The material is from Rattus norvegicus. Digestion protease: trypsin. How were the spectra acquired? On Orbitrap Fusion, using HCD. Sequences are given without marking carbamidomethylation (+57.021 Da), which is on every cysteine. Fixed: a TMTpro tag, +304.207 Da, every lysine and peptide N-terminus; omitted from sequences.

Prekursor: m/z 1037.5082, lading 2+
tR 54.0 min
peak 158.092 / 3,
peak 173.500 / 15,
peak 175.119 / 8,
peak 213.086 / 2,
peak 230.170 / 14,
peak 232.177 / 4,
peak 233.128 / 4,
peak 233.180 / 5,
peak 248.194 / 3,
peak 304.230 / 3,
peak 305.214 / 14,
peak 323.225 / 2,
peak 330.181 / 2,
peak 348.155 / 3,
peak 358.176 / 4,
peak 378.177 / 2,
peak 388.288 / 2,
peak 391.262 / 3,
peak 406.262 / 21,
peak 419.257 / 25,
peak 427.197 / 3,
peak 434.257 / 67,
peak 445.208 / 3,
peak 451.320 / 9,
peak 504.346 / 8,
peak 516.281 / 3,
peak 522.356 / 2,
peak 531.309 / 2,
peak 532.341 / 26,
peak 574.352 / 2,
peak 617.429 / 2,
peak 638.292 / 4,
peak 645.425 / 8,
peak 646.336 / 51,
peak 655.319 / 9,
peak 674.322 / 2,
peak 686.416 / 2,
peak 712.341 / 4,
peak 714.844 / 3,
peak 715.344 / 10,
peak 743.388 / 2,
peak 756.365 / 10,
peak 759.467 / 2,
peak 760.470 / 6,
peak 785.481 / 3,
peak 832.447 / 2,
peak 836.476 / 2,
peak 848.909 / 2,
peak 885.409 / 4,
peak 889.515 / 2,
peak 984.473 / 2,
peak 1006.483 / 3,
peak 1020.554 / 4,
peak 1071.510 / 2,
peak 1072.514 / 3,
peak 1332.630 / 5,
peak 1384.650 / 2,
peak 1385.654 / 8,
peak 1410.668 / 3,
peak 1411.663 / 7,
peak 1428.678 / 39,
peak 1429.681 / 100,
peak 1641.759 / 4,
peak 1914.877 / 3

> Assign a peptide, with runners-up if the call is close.
EPDPPYSVETPYGYR
Confidence in the match: 99%

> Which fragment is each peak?
158.09	y1-NH3
175.12	y1
213.09	int(PD)
305.21	whole tag
348.16	int(PYS)
358.18	int(PPY)
378.18	y3-NH3
406.26	a1
434.26	b1
445.21	int(PPYS)
531.31	b2
638.29	y5-NH3
646.34	b3
655.32	y5
714.84	y12 2+
743.39	b4
756.37	y6
885.41	y7
984.47	y8
1071.51	y9
1072.51	y9 isotope
1410.67	y12-H2O
1411.66	y12-NH3
1428.68	y12

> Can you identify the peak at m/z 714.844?
At m/z 714.844 the ion is y12 2+, which denotes the last 12 residues (PPYSVETPYGYR), charge 2+.

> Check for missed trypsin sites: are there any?
None.

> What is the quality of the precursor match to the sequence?
Taking 1037.5081 as the calculated m/z, the error equals +0.1 ppm.